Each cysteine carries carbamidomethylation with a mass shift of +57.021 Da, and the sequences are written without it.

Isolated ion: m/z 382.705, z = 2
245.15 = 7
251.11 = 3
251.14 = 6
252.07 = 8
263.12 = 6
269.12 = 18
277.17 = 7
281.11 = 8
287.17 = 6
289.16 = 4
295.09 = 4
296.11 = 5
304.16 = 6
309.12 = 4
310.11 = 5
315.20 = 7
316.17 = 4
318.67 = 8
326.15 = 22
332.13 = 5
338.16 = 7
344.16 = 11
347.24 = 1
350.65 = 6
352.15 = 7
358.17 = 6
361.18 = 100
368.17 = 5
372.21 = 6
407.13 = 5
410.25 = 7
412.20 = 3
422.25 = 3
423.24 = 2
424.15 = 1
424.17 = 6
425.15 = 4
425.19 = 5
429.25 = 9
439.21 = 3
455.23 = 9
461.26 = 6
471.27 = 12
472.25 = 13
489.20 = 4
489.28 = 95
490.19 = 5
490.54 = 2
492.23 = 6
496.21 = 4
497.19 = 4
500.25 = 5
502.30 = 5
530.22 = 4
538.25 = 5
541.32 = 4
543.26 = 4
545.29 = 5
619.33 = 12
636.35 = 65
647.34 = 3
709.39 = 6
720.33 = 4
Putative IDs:
  GAFKGER | near certain
Modified residues: none | Formula: C33H53N11O10 | Calculated mass: 763.3977 Da | Matched intensity: 54% | Bonds covered: 4 of 6 | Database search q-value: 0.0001 | Neutral mass: 763.395 Da | Order not fixed by the main ion series: G1-A2, E6-R7
Peak assignments: 245.15 y4++, 304.16 y2, 318.67 y5++, 344.16 y3-NH3, 361.18 y3, 461.26 b5, 471.27 y4-H2O, 472.25 y4-NH3, 489.28 y4, 619.33 y5-NH3, 636.35 y5

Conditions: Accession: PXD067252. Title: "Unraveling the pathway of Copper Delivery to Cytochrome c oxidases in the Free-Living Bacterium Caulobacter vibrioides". In terms of species, the sample is from Caulobacter vibrioides NA1000. Proteolysis: trypsin. Recorded on timsTOF Pro.